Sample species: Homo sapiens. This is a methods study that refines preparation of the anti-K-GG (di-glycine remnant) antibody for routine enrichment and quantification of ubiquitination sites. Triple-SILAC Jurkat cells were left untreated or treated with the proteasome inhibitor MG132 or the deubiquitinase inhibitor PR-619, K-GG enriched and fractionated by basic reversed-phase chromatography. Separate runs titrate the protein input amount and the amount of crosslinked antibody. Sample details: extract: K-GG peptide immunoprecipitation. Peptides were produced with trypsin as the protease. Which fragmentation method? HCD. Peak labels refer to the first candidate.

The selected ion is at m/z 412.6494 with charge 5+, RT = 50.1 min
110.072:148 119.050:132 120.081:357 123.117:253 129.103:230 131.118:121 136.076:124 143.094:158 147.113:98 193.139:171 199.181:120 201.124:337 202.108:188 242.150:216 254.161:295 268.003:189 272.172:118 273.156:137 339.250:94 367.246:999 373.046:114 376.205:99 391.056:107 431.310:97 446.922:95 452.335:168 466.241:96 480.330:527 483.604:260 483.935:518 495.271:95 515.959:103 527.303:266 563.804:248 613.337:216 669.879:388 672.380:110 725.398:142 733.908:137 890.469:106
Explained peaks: y1 +K 147.113; y3 +KR 431.310; y7 890.469; y8 2+ +V 495.271; y9 2+ +H 563.804; y9 3+ 376.205; y10 2+ +V 613.337; y11 2+ +L 669.879; y11 3+ 446.922; y12 2+ +Q 733.908; y13 3+ +L 527.303; b2 +RP 254.161; b3 +L 367.246; b4 +I 480.330; y1-H2O 129.103; y12-NH3 2+ 725.398; a3 339.250; a4 452.335; internal-LQ 242.150; imm. H 110.072
Suggested sequence: RPLILQLVHVSQEDKRK
ID confidence: confident, 99%
Not ruled out: none found
Modifications: none; Calculated mass: 2058.2062 Da; Precursor mass error: +2.1 ppm; Explained intensity: 56%; Bonds covered: 11 of 16; Protein match: Dynamin-1-like protein (DNM1L, O00429); Protein's organism: Homo sapiens; Measured neutral mass: 2058.211 Da; Stretches of unproven order: R1-P2, S11-D14, K15-R16